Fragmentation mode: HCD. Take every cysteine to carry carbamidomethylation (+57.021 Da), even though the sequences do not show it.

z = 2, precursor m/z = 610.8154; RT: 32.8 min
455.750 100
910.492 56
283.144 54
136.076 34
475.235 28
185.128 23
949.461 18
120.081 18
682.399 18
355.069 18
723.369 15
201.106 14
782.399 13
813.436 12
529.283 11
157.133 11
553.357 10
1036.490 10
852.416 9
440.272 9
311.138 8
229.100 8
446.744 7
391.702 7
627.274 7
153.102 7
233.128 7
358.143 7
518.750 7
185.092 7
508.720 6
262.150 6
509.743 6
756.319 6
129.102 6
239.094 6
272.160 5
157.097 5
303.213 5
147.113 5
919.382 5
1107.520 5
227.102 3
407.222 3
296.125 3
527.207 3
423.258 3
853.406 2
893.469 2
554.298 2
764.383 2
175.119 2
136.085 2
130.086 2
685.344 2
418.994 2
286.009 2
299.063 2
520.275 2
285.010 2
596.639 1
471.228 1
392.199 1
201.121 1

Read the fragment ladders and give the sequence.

The precursor at m/z 610.8154, charge 2+, has a neutral mass of 1219.616 Da.

y-ion series, C-terminus onward, starting at 19.018 (water plus a proton):
y1 147.113: +128.095 = K
y2 303.213: +156.100 = R
y3 440.272: +137.059 = H
y4 553.357: +113.085 = L/I
y5 682.399: +129.042 = E
y6 813.436: +131.037 = M
y7 910.492: +97.056 = P
Beyond the last y ion, up to the whole peptide (MH+): 310.13 = perhaps F + Y (order unknown)

From these steps alone: <310.13>PMELHRK. L = Leu or Ile.

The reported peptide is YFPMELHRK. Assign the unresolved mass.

310.13 Da is YF, whose residues add up to 310.132.
Calculated mass 1219.617 Da; observed 1219.616 Da.

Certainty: high, 99%
Fragment ions:
m/z 120.081: imm. F
m/z 129.102: y1-H2O
m/z 130.086: y1-NH3
m/z 136.076: imm. Y
m/z 147.113: y1
m/z 201.106: int. PM-CO
m/z 229.100: int. PM
m/z 283.144: a2
m/z 303.213: y2
m/z 311.138: b2
m/z 358.143: int. PME
m/z 407.222: y6^2
m/z 440.272: y3
m/z 446.744: y7-H2O^2
m/z 455.750: y7^2
m/z 471.228: int. PMEL
m/z 520.275: y8-H2O^2
m/z 529.283: y8^2
m/z 553.357: y4
m/z 682.399: y5
m/z 764.383: int. PMELHR
m/z 813.436: y6
m/z 893.469: y7-NH3
m/z 910.492: y7